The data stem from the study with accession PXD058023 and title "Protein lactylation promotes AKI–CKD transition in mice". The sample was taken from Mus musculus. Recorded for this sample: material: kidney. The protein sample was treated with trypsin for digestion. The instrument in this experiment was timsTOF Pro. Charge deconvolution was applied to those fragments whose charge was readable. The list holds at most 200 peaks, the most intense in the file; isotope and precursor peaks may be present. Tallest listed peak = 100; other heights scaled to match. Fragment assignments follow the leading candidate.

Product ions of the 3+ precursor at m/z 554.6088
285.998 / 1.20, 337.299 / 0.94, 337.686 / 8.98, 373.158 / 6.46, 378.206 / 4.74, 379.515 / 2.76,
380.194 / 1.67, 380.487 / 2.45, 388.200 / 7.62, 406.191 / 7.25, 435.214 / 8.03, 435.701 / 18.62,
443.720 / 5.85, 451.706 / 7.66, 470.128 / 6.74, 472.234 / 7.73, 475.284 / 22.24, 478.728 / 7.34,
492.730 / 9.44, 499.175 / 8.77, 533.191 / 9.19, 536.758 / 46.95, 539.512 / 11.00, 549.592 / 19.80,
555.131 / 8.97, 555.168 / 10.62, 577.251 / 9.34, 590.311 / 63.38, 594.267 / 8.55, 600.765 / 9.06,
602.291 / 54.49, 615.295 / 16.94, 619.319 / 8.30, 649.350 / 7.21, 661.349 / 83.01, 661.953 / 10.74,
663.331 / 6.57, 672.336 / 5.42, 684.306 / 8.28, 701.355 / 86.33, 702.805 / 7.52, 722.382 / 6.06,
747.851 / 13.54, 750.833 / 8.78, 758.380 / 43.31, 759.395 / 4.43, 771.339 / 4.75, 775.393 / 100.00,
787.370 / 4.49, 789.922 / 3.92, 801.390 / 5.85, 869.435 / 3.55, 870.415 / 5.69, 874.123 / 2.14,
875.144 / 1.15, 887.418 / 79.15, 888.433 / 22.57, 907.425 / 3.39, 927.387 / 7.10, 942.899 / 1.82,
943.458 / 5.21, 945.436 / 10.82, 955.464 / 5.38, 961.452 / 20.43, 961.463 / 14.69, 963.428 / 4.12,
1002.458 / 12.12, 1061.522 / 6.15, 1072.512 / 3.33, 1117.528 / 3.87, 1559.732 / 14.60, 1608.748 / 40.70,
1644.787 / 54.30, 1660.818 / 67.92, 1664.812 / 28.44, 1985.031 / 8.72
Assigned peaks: 475.284: y4, 590.311: y5 +D, 661.349: y6 +A, 775.393: y7 +N, 388.200: y7++, 961.463: y9 +GE, 602.291: b4, 701.355: b5 +V, 758.380: b6 +G, 887.418: b7 +E, 1072.512: b9 +NA, 536.758: b9++, 594.267: b10++ +D, 443.720: y8-H2O++, 943.458: y9-H2O, 435.214: b7-H2O++, 435.701: b7-NH3++, 492.730: b8-NH3++
Candidates:
1. SHYK[hydroxyisobutyryl]VGENADSQIK: good
Mods: hydroxyisobutyrylation on K4
Elemental formula: C71H112N20O26
Calculated mass: 1660.8057 Da
Share of listed intensity explained: 52%
Bond coverage: 7 of 13